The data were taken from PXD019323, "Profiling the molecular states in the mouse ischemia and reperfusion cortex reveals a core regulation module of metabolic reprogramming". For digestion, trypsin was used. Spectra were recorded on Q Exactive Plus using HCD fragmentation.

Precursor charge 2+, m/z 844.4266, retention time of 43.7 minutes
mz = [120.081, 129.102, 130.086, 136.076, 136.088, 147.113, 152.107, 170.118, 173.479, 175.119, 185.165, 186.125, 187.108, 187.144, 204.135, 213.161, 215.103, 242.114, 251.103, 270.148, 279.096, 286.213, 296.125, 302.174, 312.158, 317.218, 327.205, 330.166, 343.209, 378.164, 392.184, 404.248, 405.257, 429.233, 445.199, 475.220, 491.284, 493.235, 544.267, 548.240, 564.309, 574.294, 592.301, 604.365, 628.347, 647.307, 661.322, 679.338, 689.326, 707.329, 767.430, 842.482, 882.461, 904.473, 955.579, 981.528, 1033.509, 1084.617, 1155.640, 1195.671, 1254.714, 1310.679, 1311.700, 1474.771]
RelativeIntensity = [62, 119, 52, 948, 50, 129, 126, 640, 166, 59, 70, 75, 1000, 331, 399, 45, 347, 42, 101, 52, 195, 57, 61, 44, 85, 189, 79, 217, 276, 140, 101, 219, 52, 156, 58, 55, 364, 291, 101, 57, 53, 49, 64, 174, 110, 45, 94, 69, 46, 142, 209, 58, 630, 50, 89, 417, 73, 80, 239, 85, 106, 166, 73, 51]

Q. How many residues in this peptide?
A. Its length is 14 residues.

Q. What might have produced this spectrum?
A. DVYDK(hib)VDYLSSLGK
Confidence: 0.90

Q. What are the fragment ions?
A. y1-18 (129.102), y1-17 (130.086), imm Y (136.076), y1 (147.113), y2-18 (186.125), a2 (187.108), y2 (204.135), b2 (215.103), internal YD-28 (251.103), internal YD (279.096), internal DK(hib)-28 (302.174), y3 (317.218), internal DK(hib) (330.166), b3 (378.164), internal DYL (392.184), y4 (404.248), internal DK(hib)V (429.233), y5 (491.284), internal VYDK(hib) (592.301), y6 (604.365), b5-18 (689.326), b5 (707.329), y7 (767.430), y8 (882.461), y9 (981.528), y10 (1195.671), y11 (1310.679)

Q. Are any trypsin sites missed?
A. Missed sites: 0.